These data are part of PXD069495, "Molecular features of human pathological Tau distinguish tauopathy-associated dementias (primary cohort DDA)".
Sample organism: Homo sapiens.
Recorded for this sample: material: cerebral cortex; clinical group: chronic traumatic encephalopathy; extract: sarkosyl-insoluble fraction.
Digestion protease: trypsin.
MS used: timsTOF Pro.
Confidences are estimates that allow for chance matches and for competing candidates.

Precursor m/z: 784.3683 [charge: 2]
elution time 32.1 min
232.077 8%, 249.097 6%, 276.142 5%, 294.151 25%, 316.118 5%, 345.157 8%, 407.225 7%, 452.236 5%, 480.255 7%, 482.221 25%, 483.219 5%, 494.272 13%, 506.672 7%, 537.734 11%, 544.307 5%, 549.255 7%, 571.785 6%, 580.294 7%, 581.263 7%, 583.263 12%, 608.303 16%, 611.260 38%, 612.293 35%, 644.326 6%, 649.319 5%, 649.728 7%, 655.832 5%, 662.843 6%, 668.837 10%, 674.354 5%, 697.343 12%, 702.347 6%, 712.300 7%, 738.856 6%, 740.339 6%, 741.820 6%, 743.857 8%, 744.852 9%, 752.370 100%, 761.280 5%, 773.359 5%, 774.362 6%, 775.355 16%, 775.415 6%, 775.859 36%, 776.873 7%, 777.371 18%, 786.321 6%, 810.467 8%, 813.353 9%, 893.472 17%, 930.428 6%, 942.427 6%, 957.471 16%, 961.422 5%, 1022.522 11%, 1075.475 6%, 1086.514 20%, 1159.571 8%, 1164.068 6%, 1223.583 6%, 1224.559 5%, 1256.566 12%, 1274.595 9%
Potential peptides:
1. C(+71.04)GIHETTFNSIM(+15.99)K, 99%
PTMs: propionamide on C1 and oxidation on M12; Error: +3.2 ppm; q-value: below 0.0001; Cleavage: one end was not made by the enzyme
Fragment assignments: 232.08 b2; 294.15 y2; 345.16 b3; 407.23 y3; 482.22 b4; 494.27 y4; 537.73 b9++; 544.31 y5-CH4SO; 580.29 y10-CH4SO++; 581.26 b10++; 583.26 a5; 608.30 y5; 611.26 b5; 612.29 y10++; 668.84 y11++; 697.34 y12++; 712.30 b6; 752.37 parent-CH4SO++; 775.36 parent-H2O++; 775.86 parent-NH3++; 813.35 b7; 893.47 y8-CH4SO; 942.43 b8-H2O; 957.47 y8; 1022.52 y9-CH4SO; 1086.51 y9; 1159.57 y10-CH4SO; 1223.58 y10; 1256.57 b11-H2O; 1274.60 b11